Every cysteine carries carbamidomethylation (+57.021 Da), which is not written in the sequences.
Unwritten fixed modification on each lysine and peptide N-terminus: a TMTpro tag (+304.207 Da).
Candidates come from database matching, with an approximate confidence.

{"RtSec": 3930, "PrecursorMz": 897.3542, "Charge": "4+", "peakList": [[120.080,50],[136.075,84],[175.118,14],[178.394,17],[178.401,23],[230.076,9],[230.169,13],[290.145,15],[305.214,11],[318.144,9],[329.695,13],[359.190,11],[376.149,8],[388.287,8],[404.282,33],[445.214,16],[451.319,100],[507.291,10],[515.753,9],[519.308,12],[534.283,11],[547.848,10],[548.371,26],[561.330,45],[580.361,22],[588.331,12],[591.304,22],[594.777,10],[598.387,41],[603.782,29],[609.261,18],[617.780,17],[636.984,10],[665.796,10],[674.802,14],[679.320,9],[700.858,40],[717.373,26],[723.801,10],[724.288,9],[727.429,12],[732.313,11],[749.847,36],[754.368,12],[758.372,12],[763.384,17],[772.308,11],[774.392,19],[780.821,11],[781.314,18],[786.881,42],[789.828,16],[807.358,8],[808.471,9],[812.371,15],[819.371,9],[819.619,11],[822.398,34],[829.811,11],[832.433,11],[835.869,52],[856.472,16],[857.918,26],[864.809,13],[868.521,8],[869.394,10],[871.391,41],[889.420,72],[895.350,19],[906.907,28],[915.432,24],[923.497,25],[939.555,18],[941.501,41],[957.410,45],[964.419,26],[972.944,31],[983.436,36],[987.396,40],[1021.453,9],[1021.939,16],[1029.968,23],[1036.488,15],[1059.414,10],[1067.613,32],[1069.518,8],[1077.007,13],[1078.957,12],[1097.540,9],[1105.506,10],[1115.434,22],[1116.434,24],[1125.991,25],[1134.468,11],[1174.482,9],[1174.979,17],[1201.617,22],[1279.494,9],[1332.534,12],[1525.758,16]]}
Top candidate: VDS[Phospho]EGDFS[Phospho]ENDDAAGDFRS[Phospho]GDEEFK (99%)
Formula: C129[13C]14H213N32[15N]4O65P3 | Error: -4.3 ppm | Intensity explained: 46% | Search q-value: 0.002 | Protein match: A-kinase anchor protein 8 (AKAP8, O43823) | Species: Homo sapiens
Marked peaks: 120.080 = immonium F, 230.076 = internal ND, 305.214 = whole tag, 404.282 = b1, 451.319 = y1, 519.308 = b2, 588.331 = b3-H3PO4, 598.387 = y2, 700.858 = y9-H3PO4^2, 717.373 = b4-H3PO4, 727.429 = y3, 749.847 = y9^2, 758.372 = y10-H3PO4^2, 774.392 = b5-H3PO4, 786.881 = y11-H3PO4^2, 807.358 = y10^2, 822.398 = y12-H3PO4^2, 835.869 = y11^2, 856.472 = y4, 857.918 = y13-H3PO4^2, 871.391 = y12^2, 889.420 = b6-H3PO4, 906.907 = y13^2, 915.432 = y14-H3PO4^2, 964.419 = y14^2, 972.944 = y15-H3PO4^2, 987.396 = b6, 1021.939 = y15^2, 1029.968 = y16-H3PO4^2, 1036.488 = b7-H3PO4, 1078.957 = y16^2, 1097.540 = y7-H3PO4, 1134.468 = b7, 1332.534 = b9-H3PO4

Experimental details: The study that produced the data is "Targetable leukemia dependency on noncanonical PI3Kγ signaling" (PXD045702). In terms of species, the sample is from Homo sapiens. The sample: extract: phosphopeptide enrichment (Fe-NTA). Protease for the digest: trypsin. The measurements used Orbitrap Fusion Lumos as the mass spectrometer and HCD for fragmentation.